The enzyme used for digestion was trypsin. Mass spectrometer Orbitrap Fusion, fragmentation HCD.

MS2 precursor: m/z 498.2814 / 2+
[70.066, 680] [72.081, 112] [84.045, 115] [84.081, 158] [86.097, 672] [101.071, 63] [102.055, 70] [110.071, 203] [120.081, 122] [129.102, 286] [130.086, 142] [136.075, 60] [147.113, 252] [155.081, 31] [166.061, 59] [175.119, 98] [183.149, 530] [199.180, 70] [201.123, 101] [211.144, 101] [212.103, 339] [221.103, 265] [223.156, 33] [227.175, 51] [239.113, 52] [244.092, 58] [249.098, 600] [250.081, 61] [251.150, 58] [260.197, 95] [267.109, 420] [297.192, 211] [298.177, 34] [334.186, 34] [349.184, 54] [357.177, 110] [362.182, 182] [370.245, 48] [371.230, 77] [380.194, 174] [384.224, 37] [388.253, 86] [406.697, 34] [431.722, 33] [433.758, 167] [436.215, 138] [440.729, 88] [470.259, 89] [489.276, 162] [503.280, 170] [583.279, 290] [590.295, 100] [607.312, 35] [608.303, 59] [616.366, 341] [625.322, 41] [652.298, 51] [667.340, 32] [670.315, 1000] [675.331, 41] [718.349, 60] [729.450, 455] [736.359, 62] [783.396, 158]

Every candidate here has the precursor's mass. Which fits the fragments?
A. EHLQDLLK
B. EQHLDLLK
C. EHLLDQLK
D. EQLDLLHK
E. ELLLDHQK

C
Matching the b and y ions to the spectrum gives 8 for A, 4 for B, 11 for C, 2 for D and 2 for E.

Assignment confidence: very high
Fragment assignments:
m/z 84.045: Imm-E-18
m/z 84.081: Imm-K-17
m/z 86.097: Imm-L/I
m/z 101.071: Imm-Q
m/z 102.055: a(1)
m/z 110.071: Imm-H
m/z 129.102: y(1)-18
m/z 130.086: y(1)-17
m/z 147.113: y(1)
m/z 199.180: internal-LL-28
m/z 223.156: internal-HL-28
m/z 227.175: internal-LL
m/z 239.113: a(2)
m/z 244.092: internal-DQ
m/z 249.098: b(2)-18
m/z 251.150: internal-HL
m/z 260.197: y(2)
m/z 267.109: b(2)
m/z 357.177: internal-LDQ
m/z 362.182: b(3)-18
m/z 370.245: y(3)-18
m/z 371.230: y(3)-17
m/z 380.194: b(3)
m/z 388.253: y(3)
m/z 433.758: y(7)^2
m/z 470.259: internal-LLDQ
m/z 489.276: prec-18^2
m/z 503.280: y(4)
m/z 590.295: b(5)-18
m/z 608.303: b(5)
m/z 616.366: y(5)
m/z 718.349: b(6)-18
m/z 729.450: y(6)
m/z 736.359: b(6)